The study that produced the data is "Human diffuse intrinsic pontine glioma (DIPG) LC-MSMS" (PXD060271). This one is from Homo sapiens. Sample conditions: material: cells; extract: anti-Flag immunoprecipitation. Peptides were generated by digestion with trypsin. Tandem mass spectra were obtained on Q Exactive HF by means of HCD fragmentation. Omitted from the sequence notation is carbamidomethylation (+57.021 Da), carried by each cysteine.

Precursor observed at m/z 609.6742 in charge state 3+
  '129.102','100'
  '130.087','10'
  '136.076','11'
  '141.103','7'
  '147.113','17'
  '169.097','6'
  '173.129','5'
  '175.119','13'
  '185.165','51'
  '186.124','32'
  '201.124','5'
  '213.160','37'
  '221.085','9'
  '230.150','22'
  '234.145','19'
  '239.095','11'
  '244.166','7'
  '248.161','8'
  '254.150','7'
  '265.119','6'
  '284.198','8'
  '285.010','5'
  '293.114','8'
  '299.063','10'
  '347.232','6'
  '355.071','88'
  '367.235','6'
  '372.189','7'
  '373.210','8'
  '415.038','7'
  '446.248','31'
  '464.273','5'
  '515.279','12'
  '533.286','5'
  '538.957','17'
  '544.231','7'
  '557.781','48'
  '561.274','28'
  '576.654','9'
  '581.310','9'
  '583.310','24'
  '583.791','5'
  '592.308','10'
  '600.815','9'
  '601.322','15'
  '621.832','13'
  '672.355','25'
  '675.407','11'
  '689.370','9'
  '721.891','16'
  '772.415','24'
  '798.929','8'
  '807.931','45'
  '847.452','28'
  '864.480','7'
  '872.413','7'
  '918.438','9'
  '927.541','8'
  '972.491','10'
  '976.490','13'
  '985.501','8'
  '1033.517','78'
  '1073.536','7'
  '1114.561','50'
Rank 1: no peptide assigned
Observed mass: 1826.001 Da